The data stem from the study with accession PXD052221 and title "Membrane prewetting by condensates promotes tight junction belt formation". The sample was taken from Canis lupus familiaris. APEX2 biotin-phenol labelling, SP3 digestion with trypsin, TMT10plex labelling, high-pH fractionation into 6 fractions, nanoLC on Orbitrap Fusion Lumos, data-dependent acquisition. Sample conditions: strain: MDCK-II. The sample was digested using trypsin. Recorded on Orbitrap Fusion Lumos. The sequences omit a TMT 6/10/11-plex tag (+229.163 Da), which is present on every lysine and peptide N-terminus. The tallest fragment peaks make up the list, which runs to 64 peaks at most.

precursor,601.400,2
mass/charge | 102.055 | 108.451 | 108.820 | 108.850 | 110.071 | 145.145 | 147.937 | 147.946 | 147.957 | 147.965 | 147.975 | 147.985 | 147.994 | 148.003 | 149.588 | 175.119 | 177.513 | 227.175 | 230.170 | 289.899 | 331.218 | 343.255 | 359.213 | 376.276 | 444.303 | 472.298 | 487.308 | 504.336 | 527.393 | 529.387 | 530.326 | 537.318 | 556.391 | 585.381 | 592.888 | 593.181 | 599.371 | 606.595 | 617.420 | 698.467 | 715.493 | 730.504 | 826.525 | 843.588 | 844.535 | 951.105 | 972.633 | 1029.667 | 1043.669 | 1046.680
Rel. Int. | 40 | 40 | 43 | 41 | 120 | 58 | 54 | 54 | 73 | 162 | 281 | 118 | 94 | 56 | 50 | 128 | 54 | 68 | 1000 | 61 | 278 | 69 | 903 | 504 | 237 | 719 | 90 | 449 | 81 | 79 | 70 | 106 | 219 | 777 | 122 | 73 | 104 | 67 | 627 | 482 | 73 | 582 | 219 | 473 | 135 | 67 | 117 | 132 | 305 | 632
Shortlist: {"EILIAGK": "toss-up, 45%", "ELILAGK": "toss-up, 45%"}
Measured neutral mass: 1200.785 Da
Peak identities under the best match:
- imm. E, 102.055
- int. IL, 227.175
- whole tag, 230.170
- a1, 331.218
- b1, 359.213
- y1, 376.276
- a2, 444.303
- b2, 472.298
- y3-NH3, 487.308
- y3, 504.336
- b3, 585.381
- prec-NH3++, 592.888
- y4, 617.420
- b4, 698.467
- y5, 730.504
- b6, 826.525
- y6, 843.588